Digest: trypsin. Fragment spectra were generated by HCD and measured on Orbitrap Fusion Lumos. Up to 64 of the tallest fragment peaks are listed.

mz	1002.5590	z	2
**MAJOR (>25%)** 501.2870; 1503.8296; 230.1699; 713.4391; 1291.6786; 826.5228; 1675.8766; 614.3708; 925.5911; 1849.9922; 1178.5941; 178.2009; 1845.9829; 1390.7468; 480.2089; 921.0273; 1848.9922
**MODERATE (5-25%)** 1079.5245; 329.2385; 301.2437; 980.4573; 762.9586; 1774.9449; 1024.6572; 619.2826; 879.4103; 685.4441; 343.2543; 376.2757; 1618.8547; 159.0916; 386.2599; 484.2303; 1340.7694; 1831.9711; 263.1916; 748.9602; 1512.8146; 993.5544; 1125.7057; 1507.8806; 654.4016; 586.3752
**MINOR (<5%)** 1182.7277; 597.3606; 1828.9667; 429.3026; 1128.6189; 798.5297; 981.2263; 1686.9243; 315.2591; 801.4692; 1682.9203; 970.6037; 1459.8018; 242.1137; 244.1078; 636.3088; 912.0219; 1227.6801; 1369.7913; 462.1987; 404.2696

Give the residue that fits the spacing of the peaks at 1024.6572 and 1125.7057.
The residue mass of threonine (T) is 101.0477, which matches the gap of 101.0485.

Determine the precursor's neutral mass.
In daltons, 2003.103, from (m/z − 1.00728) × 2.

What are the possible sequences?
(tmt)-VGDLVIVVTGWRPGSGY
Confidence in the match: firm, 99%
Not ruled out: -

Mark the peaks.
mz,ion
159.0916,W immonium
230.1699,cleaved tag
242.1137,internal PGS
244.1078,internal GW
301.2437,a1
329.2385,b1
386.2599,b2
462.1987,y5-H2O
480.2089,y5
501.2870,b3
586.3752,a4
614.3708,b4
619.2826,y6-NH3
636.3088,y6
685.4441,a5
713.4391,b5
762.9586,b12++
798.5297,a6
826.5228,b6
879.4103,y8
912.0219,b16++
925.5911,b7
980.4573,y9
993.5544,precursor-H2O++
1024.6572,b8
1079.5245,y10
1125.7057,b9
1178.5941,y11
1182.7277,b10
1291.6786,y12
1390.7468,y13
1503.8296,y14
1507.8806,b12-NH3
1618.8547,y15
1675.8766,y16

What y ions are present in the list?
y5, y6, y8, y9, y10, y11, y12, y13, y14, y15 and y16.

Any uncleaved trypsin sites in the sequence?
There are none.